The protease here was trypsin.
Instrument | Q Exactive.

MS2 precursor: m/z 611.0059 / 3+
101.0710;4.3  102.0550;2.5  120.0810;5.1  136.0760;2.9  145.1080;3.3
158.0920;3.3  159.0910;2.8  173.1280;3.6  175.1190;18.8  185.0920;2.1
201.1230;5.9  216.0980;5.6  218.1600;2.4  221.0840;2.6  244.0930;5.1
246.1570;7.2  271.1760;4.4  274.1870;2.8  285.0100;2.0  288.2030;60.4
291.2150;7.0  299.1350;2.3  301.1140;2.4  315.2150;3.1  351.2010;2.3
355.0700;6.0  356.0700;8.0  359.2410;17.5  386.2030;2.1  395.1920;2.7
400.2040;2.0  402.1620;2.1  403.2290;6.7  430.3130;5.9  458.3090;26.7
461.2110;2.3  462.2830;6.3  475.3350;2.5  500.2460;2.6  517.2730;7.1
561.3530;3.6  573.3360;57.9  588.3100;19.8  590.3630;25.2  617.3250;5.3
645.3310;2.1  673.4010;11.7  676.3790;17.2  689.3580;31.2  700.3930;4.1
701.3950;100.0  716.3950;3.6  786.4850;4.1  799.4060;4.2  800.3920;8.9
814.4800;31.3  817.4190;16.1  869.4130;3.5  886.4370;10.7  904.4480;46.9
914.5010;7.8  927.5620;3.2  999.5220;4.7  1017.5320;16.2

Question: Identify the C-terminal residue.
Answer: R, arginine.

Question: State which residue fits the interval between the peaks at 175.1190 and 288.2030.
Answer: Subtraction gives 113.0840, which matches the residue mass of leucine or isoleucine (L/I) (113.0841).

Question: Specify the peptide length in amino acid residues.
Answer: Its length is 15 residues.

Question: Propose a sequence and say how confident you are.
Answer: (+144.10)-TLVDQILSQTANDLR
Confidence in the match: very strong
Other possibilities: none close

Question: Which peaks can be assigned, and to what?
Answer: 175.1190 y1 | 288.2030 y2 | 403.2290 y3 | 517.2730 y4 | 588.3100 y5 | 689.3580 y6 | 817.4190 y7 | 904.4480 y8 | 1017.5320 y9 | 246.1570 b1 | 359.2410 b2 | 458.3090 b3 | 573.3360 b4 | 701.3950 b5 | 814.4800 b6 | 927.5620 b7 | 158.0920 y1-NH3 | 271.1760 y2-NH3 | 386.2030 y3-NH3 | 500.2460 y4-NH3 | 799.4060 y7-H2O | 800.3920 y7-NH3 | 400.2040 y7-H2O++ | 886.4370 y8-H2O | 999.5220 y9-H2O | 218.1600 a1 | 430.3130 a3 | 673.4010 a5 | 786.4850 a6 | 173.1280 int(LS-CO) | 201.1230 int(LS) | 216.0980 int(SQ) | 244.0930 int(DQ) | 301.1140 int(AND) | 402.1620 int(TAND) | 101.0710 Imm-Q | 145.1080 intact tag

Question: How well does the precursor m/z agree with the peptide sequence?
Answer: The calculated m/z comes out at 611.0062, for an error of -0.5 ppm.

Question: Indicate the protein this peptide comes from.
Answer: Tektin-1 (Tekt1, Q9DAJ2), residues 240 to 254.